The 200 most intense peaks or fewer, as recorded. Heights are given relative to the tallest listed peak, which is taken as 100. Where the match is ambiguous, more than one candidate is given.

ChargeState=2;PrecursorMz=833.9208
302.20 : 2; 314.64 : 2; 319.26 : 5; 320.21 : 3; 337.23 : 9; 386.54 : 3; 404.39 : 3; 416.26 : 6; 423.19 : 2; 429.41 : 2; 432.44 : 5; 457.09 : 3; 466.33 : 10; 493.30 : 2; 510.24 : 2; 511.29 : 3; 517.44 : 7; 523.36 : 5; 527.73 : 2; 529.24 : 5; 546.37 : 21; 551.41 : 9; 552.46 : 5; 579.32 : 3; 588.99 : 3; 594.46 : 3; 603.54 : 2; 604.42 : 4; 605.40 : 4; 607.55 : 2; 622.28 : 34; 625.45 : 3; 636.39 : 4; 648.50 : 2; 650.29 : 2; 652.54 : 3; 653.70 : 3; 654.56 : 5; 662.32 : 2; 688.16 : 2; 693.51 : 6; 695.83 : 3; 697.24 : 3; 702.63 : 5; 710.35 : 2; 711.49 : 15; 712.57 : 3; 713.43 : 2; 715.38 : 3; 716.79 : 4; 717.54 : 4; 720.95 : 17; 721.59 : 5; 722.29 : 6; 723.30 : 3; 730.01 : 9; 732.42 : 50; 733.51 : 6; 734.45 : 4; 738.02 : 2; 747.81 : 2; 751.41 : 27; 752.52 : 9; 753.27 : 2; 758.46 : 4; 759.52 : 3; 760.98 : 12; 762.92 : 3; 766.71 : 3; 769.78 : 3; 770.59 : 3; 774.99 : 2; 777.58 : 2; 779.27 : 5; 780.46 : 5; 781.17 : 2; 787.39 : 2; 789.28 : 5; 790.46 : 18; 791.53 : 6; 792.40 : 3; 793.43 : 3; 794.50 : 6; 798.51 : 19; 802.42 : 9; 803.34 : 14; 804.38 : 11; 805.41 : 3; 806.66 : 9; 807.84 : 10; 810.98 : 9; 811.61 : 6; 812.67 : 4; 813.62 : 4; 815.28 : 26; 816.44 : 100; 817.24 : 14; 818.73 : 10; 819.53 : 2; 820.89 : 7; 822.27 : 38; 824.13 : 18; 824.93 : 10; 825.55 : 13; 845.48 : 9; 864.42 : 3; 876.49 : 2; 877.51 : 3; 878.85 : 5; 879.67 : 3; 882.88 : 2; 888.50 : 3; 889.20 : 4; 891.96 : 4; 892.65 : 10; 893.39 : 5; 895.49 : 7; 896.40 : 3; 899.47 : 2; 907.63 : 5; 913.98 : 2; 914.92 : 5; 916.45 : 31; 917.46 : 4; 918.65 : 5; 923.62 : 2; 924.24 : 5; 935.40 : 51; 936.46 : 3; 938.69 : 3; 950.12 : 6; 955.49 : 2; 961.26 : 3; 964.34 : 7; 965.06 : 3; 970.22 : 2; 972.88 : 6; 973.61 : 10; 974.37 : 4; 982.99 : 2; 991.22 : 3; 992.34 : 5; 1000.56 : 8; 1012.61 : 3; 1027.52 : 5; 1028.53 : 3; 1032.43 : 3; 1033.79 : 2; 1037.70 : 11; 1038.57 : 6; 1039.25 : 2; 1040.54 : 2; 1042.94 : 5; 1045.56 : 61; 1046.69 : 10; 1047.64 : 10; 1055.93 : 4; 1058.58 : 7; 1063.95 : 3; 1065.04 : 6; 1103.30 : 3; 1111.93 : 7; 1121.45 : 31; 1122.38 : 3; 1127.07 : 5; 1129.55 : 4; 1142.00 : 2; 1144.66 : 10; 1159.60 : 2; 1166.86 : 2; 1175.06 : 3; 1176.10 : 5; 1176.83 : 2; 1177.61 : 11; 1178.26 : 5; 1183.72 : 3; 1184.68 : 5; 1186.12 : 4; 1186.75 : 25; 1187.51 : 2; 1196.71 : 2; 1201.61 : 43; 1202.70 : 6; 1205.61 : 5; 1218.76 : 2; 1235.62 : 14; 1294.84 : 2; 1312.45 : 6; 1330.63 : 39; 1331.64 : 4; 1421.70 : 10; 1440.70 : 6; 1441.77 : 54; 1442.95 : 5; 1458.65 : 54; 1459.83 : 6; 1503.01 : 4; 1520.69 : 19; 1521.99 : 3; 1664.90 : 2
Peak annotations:
y8: 1045.56
y12: 1458.65
b9: 935.40
y5: 732.42
y10: 1201.61
y11: 1330.63
b8: 822.27
b6: 622.28
y7: 916.45
b10: 1121.45
b7: 751.41
y4: 546.37
b13: 1520.69
y13++: 798.51
y12-H2O++: 720.95
b12++: 711.49
b11: 1235.62
b13++: 760.98
b4: 466.33
y8 13C: 1046.69
y9: 1144.66
b12: 1421.70
y12++: 730.01
b7 13C: 752.52
b3: 337.23
y6: 845.48
y5 13C: 733.51
y12 13C: 1459.83
y10 13C: 1202.70
y12-H2O: 1440.70
y8-H2O: 1027.52
y11 13C: 1331.64
b10 13C: 1122.38
b9 13C: 936.46
Possible peptides:
#1 AHQEGVEALWNWVK (confident)
Formula: C77H111N21O21
Monoisotopic mass: 1665.8263 Da
Bond coverage: 13 of 13
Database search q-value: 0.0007
Species: Saccharomyces cerevisiae
Residues whose order the peaks leave open: none

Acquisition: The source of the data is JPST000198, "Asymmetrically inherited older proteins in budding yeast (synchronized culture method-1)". The origin of the sample is Saccharomyces cerevisiae. Sample conditions: material: daughter cells; treatment: alpha-factor synchronization; time: one cell cycle after G1 release; fraction: fraction 9. Protease: trypsin. Which instrument? LTQ Orbitrap. Fragments were measured at unit resolution, so match them within 0.5 m/z.